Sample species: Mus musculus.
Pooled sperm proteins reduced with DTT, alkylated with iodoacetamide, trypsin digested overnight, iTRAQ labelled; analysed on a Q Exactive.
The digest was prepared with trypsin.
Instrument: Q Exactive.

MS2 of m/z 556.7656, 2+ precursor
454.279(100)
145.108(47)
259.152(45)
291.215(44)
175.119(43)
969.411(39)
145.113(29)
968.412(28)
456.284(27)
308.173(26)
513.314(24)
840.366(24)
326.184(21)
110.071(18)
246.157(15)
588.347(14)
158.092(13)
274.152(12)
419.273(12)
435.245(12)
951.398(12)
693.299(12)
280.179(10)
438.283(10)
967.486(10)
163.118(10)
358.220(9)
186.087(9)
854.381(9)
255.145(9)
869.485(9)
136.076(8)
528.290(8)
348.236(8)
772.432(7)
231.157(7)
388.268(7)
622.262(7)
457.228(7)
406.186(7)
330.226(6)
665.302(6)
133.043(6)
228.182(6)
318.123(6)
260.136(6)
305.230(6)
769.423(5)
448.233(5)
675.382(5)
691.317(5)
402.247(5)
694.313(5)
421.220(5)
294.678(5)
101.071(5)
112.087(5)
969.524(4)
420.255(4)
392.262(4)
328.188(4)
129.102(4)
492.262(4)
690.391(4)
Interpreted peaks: 175.119 y1 +R, 448.233 y3 +C(cam)I, 691.317 y5 +NE, 854.381 y6 +Y, 259.152 b1 +(itraq4)-N, 665.302 b4 +YNE, 158.092 y1-NH3, 231.157 a1, 112.087 R-NH3 immonium, 133.043 C(cam) immonium, 136.076 Y immonium, 145.108 cleaved tag
Plausible peptides:
1. (itraq4)-NYNEC(cam)IR (prob. 95%)
Molecular formula: C43[13C]3H73N14[15N]O15S
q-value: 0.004
Source protein: Ubiquitin-conjugating enzyme E2 Z (Ube2z, Q3UE37)
Residues: 241-247
Stretches of unproven order: N3-E4, C5-I6